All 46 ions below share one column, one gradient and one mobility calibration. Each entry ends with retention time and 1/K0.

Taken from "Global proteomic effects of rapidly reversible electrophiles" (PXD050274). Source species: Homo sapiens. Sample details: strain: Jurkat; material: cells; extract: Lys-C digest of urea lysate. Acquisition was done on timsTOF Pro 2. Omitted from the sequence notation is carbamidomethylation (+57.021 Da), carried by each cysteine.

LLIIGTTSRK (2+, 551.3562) RT 25.7 min; 1/K0 = 0.929
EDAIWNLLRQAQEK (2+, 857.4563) RT 40.9 min; 1/K0 = 1.120
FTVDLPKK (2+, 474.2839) RT 25.5 min; 1/K0 = 0.812
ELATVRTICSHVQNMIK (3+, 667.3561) RT 33.1 min; 1/K0 = 0.907
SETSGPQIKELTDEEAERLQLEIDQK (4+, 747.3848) RT 37.0 min; 1/K0 = 1.001
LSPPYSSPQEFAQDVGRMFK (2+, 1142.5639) RT 44.1 min; 1/K0 = 1.257
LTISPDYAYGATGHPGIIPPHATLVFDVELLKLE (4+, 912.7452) RT 48.2 min; 1/K0 = 1.152
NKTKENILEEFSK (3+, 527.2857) RT 27.0 min; 1/K0 = 0.827
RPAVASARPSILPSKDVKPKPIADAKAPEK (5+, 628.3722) RT 21.1 min; 1/K0 = 0.957
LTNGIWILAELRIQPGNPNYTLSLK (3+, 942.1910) RT 51.1 min; 1/K0 = 1.063
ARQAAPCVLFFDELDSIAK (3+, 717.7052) RT 46.9 min; 1/K0 = 0.877
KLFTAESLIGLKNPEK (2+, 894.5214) RT 32.0 min; 1/K0 = 1.122
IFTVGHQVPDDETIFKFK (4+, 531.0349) RT 35.8 min; 1/K0 = 0.837
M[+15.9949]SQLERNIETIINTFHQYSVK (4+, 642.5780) RT 48.3 min; 1/K0 = 0.886
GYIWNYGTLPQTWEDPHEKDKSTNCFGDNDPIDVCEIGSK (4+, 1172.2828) RT 39.8 min; 1/K0 = 0.946
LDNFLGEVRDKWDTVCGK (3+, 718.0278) RT 37.6 min; 1/K0 = 0.954
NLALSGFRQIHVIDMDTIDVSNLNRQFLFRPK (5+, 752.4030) RT 43.2 min; 1/K0 = 0.952
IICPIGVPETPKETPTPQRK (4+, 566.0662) RT 26.7 min; 1/K0 = 0.870
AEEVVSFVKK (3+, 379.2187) RT 23.9 min; 1/K0 = 0.702
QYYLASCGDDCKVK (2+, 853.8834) RT 22.3 min; 1/K0 = 1.104
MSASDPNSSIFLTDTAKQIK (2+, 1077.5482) RT 32.4 min; 1/K0 = 1.216
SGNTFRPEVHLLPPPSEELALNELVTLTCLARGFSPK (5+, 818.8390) RT 53.4 min; 1/K0 = 1.056
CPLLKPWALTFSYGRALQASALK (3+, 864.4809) RT 42.8 min; 1/K0 = 1.130
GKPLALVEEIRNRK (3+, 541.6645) RT 25.7 min; 1/K0 = 0.822
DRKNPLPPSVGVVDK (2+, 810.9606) RT 23.7 min; 1/K0 = 1.041
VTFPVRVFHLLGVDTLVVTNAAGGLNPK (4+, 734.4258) RT 48.0 min; 1/K0 = 1.024
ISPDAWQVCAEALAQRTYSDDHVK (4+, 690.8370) RT 37.4 min; 1/K0 = 0.902
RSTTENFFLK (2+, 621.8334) RT 27.4 min; 1/K0 = 0.939
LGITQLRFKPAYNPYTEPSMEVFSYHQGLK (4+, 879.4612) RT 38.5 min; 1/K0 = 1.097
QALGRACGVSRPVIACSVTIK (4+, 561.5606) RT 26.4 min; 1/K0 = 0.916
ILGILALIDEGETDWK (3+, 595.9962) RT 54.3 min; 1/K0 = 0.890
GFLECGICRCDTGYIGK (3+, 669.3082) RT 30.7 min; 1/K0 = 0.882
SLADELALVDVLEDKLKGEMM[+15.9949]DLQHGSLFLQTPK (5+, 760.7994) RT 56.6 min; 1/K0 = 0.978
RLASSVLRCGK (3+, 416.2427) RT 17.0 min; 1/K0 = 0.754
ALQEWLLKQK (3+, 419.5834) RT 30.7 min; 1/K0 = 0.720
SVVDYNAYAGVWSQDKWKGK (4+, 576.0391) RT 33.2 min; 1/K0 = 0.829
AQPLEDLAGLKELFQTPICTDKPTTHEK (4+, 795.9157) RT 41.9 min; 1/K0 = 0.980
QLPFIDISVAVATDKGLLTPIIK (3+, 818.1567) RT 52.6 min; 1/K0 = 1.077
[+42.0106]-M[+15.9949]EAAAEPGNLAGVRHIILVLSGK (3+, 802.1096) RT 46.8 min; 1/K0 = 0.975
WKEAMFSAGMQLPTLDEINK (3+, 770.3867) RT 41.6 min; 1/K0 = 0.908
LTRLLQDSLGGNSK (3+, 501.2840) RT 26.4 min; 1/K0 = 0.778
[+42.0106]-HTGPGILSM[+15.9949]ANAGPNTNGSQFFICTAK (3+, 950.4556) RT 40.8 min; 1/K0 = 1.014
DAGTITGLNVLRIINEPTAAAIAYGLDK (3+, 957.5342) RT 51.9 min; 1/K0 = 1.203
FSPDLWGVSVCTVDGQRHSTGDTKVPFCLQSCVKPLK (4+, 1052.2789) RT 37.5 min; 1/K0 = 1.194
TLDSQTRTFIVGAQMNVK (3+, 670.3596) RT 32.1 min; 1/K0 = 0.950
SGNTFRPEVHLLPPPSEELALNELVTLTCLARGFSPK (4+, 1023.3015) RT 53.5 min; 1/K0 = 1.197